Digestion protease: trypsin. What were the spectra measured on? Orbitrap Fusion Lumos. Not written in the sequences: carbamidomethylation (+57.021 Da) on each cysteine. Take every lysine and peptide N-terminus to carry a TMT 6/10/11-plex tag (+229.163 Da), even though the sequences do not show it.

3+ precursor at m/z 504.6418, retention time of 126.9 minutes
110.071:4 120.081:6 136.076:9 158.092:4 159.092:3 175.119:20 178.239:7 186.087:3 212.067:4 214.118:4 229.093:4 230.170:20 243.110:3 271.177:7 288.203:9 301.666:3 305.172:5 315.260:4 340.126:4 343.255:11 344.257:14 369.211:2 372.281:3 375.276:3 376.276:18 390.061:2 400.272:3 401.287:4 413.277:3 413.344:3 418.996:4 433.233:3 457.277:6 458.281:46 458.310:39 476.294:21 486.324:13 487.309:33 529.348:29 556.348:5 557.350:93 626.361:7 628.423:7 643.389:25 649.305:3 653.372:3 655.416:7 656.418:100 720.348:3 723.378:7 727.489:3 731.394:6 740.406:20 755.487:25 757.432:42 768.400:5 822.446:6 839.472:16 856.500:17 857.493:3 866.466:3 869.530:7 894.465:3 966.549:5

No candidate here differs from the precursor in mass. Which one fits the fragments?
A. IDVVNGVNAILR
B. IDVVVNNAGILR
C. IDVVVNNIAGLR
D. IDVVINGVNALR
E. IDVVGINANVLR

It's B: IDVVVNNAGILR. Ion matches (b and y): 8 for A, 14 for B, 12 for C, 7 for D and 7 for E.

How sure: near certain
Ion assignments: y1+ 175.12, y2+ 288.20, y3+ 401.29, y4+ 458.31, y5+ 529.35, y6+ 643.39, y7+ 757.43, y8+ 856.50, b1+ 343.26, b2+ 458.28, b3+ 557.35, b4+ 656.42, b5+ 755.49, b6+ 869.53, y1-NH3+ 158.09, y2-NH3+ 271.18, y6-NH3+ 626.36, y7-NH3+ 740.41, y8-NH3+ 839.47, b7-NH3+ 966.55, a1+ 315.26, a4+ 628.42, a5+ 727.49, internal NA 186.09, internal VN 214.12, internal NN 229.09, internal NAG 243.11, whole tag 230.17